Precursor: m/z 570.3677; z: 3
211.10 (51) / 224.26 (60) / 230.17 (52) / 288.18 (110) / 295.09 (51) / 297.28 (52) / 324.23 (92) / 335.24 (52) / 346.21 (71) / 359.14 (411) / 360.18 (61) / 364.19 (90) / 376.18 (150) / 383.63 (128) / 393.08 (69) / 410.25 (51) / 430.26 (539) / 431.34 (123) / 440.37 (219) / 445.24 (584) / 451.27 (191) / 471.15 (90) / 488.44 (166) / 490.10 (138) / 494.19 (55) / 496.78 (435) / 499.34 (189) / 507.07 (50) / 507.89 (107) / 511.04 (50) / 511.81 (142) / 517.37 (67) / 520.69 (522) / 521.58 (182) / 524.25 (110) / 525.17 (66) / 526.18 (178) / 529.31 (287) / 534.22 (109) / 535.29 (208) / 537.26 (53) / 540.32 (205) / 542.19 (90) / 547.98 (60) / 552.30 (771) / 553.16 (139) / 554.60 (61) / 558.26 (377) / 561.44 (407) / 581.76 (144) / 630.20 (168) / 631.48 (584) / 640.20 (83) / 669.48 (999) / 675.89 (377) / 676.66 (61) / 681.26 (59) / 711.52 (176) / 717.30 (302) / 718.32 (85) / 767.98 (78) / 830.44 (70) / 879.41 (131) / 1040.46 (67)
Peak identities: y2 +LR at 288.18, y4 +AA at 430.26, y5 +V at 529.31, y6 +T at 630.20, y7 +S at 717.30, y8 +L at 830.44, y10 +PI at 1040.46, y10^2+ at 520.69, b3 +(tmt)-VGL at 499.34, b5 +AV at 669.48, b7 +PI at 879.41, b7^2+ at 440.37, b8^2+ +L at 496.78, b9^2+ +S at 540.32, b11^2+ +TV at 640.20, b12^2+ +A at 675.89, b13^2+ +A at 711.52, b14^2+ +L at 767.98, y10-H2O^2+ at 511.81, b4-H2O at 552.30, b11-H2O^2+ at 631.48, y3 or y7^2+ at 359.14, y4 iso1 at 431.34, b4-H2O iso1 at 553.16, y7 iso1 at 718.32
Best candidate: (tmt)-VGLAVPILSTVAALR
Estimated probability: 99%
Mods: a TMT 6/10/11-plex tag on the N-terminus | Matched intensity: 61% | Backbone bonds with an ion: 10 of 14 | From protein: Ubiquitin carboxyl-terminal hydrolase 43 (USP43, Q70EL4) | Taxon: Homo sapiens | Neutral mass: 1708.081 Da | Stretches of unproven order: V1-L3, A4-V5, P6-I7

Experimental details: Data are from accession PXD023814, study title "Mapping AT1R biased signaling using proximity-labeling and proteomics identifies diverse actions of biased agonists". Sample: Homo sapiens. Sample conditions: material: cells (streptavidin-enriched proximity-labeled proteins); genotype: doxycycline-inducible AT1R-APEX overexpression; extract: biotin-streptavidin enrichment; method: TMT multiplexed labeling, Orbitrap. Peptides were produced with trypsin as the protease. The spectra were recorded with CID fragmentation. MS2 resolution: low (0.5 m/z tolerance).